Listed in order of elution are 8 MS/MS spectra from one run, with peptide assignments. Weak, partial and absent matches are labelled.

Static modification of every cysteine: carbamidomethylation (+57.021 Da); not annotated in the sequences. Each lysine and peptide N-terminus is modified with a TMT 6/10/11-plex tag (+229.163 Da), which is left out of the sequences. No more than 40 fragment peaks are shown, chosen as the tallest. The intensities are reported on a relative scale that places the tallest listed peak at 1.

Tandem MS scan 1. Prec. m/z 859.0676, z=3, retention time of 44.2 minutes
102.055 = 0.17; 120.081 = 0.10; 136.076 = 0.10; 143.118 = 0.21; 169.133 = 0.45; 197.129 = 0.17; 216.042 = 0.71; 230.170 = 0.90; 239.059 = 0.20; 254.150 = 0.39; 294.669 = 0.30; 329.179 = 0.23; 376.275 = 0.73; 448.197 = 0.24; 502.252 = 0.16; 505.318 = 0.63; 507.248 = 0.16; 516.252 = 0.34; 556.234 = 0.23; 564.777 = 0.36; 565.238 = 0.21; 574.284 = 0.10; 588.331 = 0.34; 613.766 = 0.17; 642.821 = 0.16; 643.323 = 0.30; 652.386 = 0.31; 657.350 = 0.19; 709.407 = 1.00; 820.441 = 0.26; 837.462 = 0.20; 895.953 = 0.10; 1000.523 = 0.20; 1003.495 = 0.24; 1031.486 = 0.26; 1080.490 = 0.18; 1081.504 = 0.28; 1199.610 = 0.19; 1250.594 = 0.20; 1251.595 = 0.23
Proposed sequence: RSDS(ph)ASSEPVGIY(ph)QGFEK
Match probability: 0.85
Other candidates: RSDSASS(ph)EPVGIY(ph)QGFEK 0.10; RSDSAS(ph)SEPVGIY(ph)QGFEK 0.05
The peaks do not settle the modification site.
Matched peaks, taking the likeliest candidate:
709.41: y4
230.17: intact tag
376.28: y1
216.04: Imm-Y(ph)
505.32: y2
169.13: internal PV-CO
254.15: internal PVG
564.78: b9-H3PO4++
588.33: b3
516.25: b8-H3PO4++
652.39: y3
294.67: b3++
1031.49: b8-H3PO4
820.44: y5-NH3
448.20: b6-H2O++
1251.60: y8 isotope
329.18: b4-H3PO4++
556.23: b8-H2O++
565.24: b8++
837.46: y5
1250.59: y8
657.35: b4-H3PO4
1080.49: y6
613.77: b9++
197.13: internal PV
102.06: Imm-E
642.82: b11-H3PO4++
136.08: Imm-Y
120.08: Imm-F

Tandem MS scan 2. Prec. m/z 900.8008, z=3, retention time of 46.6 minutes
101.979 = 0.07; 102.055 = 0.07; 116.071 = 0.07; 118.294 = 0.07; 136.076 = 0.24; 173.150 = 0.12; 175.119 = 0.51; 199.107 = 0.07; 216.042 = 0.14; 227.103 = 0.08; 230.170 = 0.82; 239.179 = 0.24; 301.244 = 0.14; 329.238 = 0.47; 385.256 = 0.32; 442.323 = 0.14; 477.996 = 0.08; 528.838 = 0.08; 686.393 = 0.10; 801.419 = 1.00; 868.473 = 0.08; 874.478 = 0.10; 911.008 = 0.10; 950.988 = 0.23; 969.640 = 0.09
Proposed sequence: VLEDDPEATY(ph)TTSGGKIPIR
Match probability: 0.50
Other candidates: VLEDDPEAT(ph)YTTSGGKIPIR 0.10; VLEDDPEATYT(ph)TSGGKIPIR 0.10; VLEDDPEATYTT(ph)SGGKIPIR 0.10
The peaks do not settle the modification site.
Matched peaks, taking the likeliest candidate:
801.42: b5
230.17: intact tag
175.12: y1
329.24: b1
385.26: y3
136.08: Imm-Y
442.32: b2
216.04: Imm-Y(ph)
301.24: a1
686.39: b4
969.64: y7
227.10: internal PE
528.84: y8++
102.06: Imm-E
199.11: internal PE-CO

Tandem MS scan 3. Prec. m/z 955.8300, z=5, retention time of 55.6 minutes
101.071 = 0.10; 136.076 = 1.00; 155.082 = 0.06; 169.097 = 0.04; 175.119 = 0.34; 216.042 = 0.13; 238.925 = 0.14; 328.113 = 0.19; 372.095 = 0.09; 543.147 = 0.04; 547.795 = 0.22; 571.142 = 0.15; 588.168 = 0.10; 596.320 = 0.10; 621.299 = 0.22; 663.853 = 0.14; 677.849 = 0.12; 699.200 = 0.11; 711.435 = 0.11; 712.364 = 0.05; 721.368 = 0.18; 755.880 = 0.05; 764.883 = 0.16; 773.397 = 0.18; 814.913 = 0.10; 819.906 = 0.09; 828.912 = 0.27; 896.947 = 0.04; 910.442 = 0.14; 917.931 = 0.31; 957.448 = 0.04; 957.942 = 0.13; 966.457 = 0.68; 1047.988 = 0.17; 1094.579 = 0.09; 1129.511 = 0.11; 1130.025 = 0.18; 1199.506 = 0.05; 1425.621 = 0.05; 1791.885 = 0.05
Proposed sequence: RVPEYYGPYSSQYPDDY(ph)QYYPPGVRPESICSMPAYDR
Match probability: 0.65
Other candidates: RVPEYYGPYSSQY(ph)PDDYQYYPPGVRPESICSMPAYDR 0.10; RVPEYYGPYSSQYPDDYQY(ph)YPPGVRPESICSMPAYDR 0.10
The peaks do not settle the modification site.
Matched peaks, taking the likeliest candidate:
136.08: Imm-Y
966.46: y17++
175.12: y1
917.93: y16++
828.91: b12++
621.30: y5
547.80: b7++
328.11: internal PDD
721.37: b10++
1047.99: y18++
764.88: b11++
571.14: internal PDDY(ph)
910.44: b13++
216.04: Imm-Y(ph)
957.94: y17-NH3++
677.85: b9++
699.20: internal PDDY(ph)Q
711.44: b4
1129.51: y19++
596.32: b8++
101.07: Imm-Q
372.10: internal Y(ph)Q
1094.58: b7
819.91: b12-H2O++
155.08: internal GP
755.88: b11-H2O++
1199.51: y10
712.36: b10-H2O++
1425.62: y12
169.10: internal PA
957.45: y17-H2O++

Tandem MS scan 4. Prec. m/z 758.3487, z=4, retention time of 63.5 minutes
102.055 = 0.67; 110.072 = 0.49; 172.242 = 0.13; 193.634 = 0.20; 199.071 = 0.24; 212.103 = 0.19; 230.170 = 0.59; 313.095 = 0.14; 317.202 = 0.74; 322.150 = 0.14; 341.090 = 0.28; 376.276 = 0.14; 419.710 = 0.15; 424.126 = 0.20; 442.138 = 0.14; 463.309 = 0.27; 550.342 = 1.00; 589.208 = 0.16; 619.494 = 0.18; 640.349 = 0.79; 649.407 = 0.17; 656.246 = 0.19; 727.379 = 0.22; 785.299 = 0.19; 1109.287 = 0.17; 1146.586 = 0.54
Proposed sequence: SPPESESEPY(ph)TFSHPNNGDVSSK
Match probability: 0.35
Other candidates: SPPESES(ph)EPYTFSHPNNGDVSSK 0.30; SPPESESEPYTFS(ph)HPNNGDVSSK 0.10; SPPESESEPYT(ph)FSHPNNGDVSSK 0.10
The peaks do not settle the modification site.
Matched peaks, taking the likeliest candidate:
550.34: y3
640.35: b4
317.20: b1
102.06: Imm-E
230.17: intact tag
1146.59: y9
110.07: Imm-H
341.09: internal PY(ph)
463.31: y2
727.38: b5
424.13: internal PY(ph)T-H2O
212.10: internal PN
649.41: y4
589.21: internal PY(ph)TF
376.28: y1
313.10: internal PY(ph)-CO
442.14: internal PY(ph)T
322.15: internal SHP

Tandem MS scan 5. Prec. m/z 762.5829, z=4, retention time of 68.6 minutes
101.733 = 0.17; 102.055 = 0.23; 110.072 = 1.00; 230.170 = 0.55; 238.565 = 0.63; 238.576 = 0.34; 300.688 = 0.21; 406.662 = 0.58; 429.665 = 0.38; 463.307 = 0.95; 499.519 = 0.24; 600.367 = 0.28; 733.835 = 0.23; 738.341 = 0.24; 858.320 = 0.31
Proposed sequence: GSY(ph)GSDAEEEEY(ph)RQQLSEHSK
Match probability: 0.20
Other candidates: GSY(ph)GS(ph)DAEEEEYRQQLSEHSK 0.15; GS(ph)Y(ph)GSDAEEEEYRQQLSEHSK 0.15
The peaks do not settle the modification site.
Matched peaks, taking the likeliest candidate:
110.07: Imm-H
463.31: y2
230.17: intact tag
858.32: b6-H2O
600.37: y3
102.06: Imm-E
300.69: y3++

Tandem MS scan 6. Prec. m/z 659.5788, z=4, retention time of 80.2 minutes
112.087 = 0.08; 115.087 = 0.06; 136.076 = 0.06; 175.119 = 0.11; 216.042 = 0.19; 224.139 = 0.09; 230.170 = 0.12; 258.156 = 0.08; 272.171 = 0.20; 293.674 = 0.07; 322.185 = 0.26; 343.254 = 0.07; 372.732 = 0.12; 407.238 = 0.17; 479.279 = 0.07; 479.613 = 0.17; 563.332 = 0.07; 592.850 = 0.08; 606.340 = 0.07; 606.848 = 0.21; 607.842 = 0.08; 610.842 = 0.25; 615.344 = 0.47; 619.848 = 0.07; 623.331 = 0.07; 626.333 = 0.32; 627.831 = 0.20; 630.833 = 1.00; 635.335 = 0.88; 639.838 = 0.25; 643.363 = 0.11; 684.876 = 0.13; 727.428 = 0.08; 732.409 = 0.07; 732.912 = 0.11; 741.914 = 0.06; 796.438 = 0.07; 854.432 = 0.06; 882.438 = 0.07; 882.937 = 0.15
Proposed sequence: LSSARPGGLGSSS(ph)LY(ph)GLGASRPR
Match probability: 0.60
Other candidates: LSSARPGGLGSS(ph)SLY(ph)GLGASRPR 0.25
The peaks do not settle the modification site.
Matched peaks, taking the likeliest candidate:
626.33: y6-NH3
322.19: y6++
606.85: b11++
272.17: y2
216.04: Imm-Y(ph)
407.24: y8++
684.88: b13-H3PO4++
230.17: intact tag
372.73: b5++
175.12: y1
643.36: y6
258.16: y4++
112.09: Imm-R-NH3
727.43: b5-NH3
796.44: y8-NH3
343.25: b1
563.33: b10++
293.67: y5++
136.08: Imm-Y

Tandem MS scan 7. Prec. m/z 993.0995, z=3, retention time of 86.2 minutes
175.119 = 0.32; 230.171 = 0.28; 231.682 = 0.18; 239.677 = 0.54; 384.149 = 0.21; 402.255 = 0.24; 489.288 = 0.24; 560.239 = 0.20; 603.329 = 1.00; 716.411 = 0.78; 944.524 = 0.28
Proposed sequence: TASNIIDVSAADSQGMEQHEY(ph)MDR
Match probability: 0.65
Other candidates: TASNIIDVS(ph)AADSQGMEQHEYMDR 0.15; TASNIIDVSAADS(ph)QGMEQHEYMDR 0.10
The peaks do not settle the modification site.
Matched peaks, taking the likeliest candidate:
603.33: b4
716.41: b5
175.12: y1
230.17: intact tag
944.52: b7
402.26: b2
489.29: b3

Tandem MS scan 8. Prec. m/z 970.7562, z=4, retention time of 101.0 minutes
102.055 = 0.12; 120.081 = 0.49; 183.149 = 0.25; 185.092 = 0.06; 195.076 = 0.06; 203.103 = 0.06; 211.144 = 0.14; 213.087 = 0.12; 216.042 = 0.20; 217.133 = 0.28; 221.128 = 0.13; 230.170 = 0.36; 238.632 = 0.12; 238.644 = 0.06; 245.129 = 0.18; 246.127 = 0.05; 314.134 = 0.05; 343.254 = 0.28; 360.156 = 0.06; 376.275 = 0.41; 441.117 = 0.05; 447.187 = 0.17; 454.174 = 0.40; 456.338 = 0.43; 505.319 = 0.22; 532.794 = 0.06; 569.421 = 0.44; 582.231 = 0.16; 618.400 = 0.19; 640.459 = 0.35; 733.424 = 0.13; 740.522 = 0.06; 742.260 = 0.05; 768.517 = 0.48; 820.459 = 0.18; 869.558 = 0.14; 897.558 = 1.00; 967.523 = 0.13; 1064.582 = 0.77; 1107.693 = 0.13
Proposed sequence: LLIAQEPLY(ph)QCLVTTETFETGVPFSDLEK
Match probability: 0.60
Other candidates: LLIAQEPLYQCLVT(ph)TETFETGVPFSDLEK 0.10; LLIAQEPLYQCLVTTETFET(ph)GVPFSDLEK 0.10; LLIAQEPLYQCLVTT(ph)ETFETGVPFSDLEK 0.10
The peaks do not settle the modification site.
Matched peaks, taking the likeliest candidate:
897.56: b6
1064.58: y7
120.08: Imm-F
768.52: b5
569.42: b3
456.34: b2
376.28: y1
454.17: internal PLY(ph)
230.17: intact tag
640.46: b4
343.25: b1
217.13: internal PF-CO
183.15: internal PL-CO
505.32: y2
216.04: Imm-Y(ph)
618.40: y3
820.46: y5
245.13: internal PF
447.19: internal PFSD
582.23: internal PLY(ph)Q
211.14: internal PL
733.42: y4
1107.69: b8
967.52: y6
102.06: Imm-E
740.52: a5
185.09: internal TT-H2O
532.79: y7++
203.10: internal TT
742.26: internal PLY(ph)QC

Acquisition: The sample under study is from Homo sapiens. Sample details: material: epithelial cells; health: HER2-positive breast cancer; extract: phosphotyrosine immunoprecipitation and IMAC phosphopeptide enrichment. The digestion used trypsin. How were the spectra acquired? On Q Exactive, using HCD.